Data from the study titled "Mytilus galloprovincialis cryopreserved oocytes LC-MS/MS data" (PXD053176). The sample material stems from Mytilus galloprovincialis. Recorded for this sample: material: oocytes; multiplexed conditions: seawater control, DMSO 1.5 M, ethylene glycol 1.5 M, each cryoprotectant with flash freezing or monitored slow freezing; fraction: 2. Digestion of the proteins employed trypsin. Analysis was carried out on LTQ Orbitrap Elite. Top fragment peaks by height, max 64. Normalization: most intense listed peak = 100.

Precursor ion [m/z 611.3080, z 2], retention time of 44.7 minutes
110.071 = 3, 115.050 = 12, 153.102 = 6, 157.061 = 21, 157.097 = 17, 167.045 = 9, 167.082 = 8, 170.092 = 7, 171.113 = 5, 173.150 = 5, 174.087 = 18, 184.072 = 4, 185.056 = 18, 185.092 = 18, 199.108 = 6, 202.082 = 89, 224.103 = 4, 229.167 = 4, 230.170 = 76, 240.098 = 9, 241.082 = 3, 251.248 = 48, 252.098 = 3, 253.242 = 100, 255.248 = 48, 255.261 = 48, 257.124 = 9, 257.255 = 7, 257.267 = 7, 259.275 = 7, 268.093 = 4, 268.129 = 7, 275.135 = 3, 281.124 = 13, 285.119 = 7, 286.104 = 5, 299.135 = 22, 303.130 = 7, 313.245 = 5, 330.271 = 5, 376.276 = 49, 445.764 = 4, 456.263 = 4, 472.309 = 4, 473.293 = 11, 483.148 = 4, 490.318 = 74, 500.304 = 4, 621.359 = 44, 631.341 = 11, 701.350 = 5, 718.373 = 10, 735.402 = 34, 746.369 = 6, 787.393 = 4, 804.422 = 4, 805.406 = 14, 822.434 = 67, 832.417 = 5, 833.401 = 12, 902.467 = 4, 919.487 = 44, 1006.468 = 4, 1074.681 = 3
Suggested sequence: SNTPSNMNK(+229.16)
Probability correct: 0.99
Alternative assignments: none close
Modifications: a TMT 6/10/11-plex tag on K9; Formula: C46[13C]4H85N14[15N]O18S; Error: -0.6 ppm; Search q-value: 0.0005; From protein: ZP domain-containing protein (MGAL_10B052630, A0A8B6FDI6); Location: 442-450; Taxon: Mytilus galloprovincialis; Precursor neutral mass: 1220.601 Da; Order taken from the database: S1-N2
Fragment annotation:
b(2)+: 202.082
intact tag: 230.170
y(2)+: 490.318
y(5)+: 822.434
y(1)+: 376.276
y(6)+: 919.487
y(3)+: 621.359
y(4)+: 735.402
int. PSN: 299.135
a(2)+: 174.087
int. PS: 185.092
b(2)-NH3+: 185.056
int. PS-CO: 157.097
y(5)-NH3+: 805.406
int. PSN-H2O: 281.124
y(2)-NH3+: 473.293
y(4)-NH3+: 718.373
int. PS-H2O: 167.082
b(3)+: 303.130
b(3)-H2O+: 285.119
int. TP: 199.108
int. TP-CO: 171.113
b(3)-NH3+: 286.104
y(6)-NH3+: 902.467
b(2)-H2O+: 184.072
y(5)-H2O+: 804.422
y(2)-H2O+: 472.309
a(3)+: 275.135